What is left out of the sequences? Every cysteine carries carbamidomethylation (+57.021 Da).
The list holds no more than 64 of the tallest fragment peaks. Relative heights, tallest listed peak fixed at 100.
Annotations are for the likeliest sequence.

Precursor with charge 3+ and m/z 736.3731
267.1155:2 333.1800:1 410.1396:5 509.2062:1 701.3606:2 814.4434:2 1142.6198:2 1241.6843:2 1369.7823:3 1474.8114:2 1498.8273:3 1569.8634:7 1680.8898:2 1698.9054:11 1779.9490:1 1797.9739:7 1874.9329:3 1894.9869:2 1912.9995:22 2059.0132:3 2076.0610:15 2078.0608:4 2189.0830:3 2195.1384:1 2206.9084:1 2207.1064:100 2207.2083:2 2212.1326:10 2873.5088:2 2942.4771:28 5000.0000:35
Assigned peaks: 333.1800 y3+ | 701.3606 y6+ | 814.4434 y7+ | 1142.6198 y10+ | 1241.6843 y11+ | 1369.7823 y12+ | 1498.8273 y13+ | 1569.8634 y14+ | 1698.9054 y15+ | 1797.9739 y16+ | 1912.9995 y17+ | 2076.0610 y18+ | 410.1396 b3+ | 509.2062 b4+ | 1874.9329 b16+ | 1680.8898 y15-H2O+ | 1779.9490 y16-H2O+ | 1894.9869 y17-H2O+ | 267.1155 a2+ | 2207.1064 precursor+
Best candidate: MYDVEAEKVNTLIRPDGEK
Probability correct: 0.99
Modifications: none
Calculated monoisotopic mass: 2206.0940 Da
Precursor mass error: +1.6 ppm
Bond coverage: 12 of 18
Neutral mass: 2206.097 Da
Residues the ladder does not order: N10-L12, R14-D16, G17-K19

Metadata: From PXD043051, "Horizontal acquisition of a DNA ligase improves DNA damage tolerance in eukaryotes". Taxon: Adineta vaga. Conditions of this sample: material: whole animal soluble protein extract. Proteolytic enzyme: trypsin. MS/MS acquired on timsTOF Pro.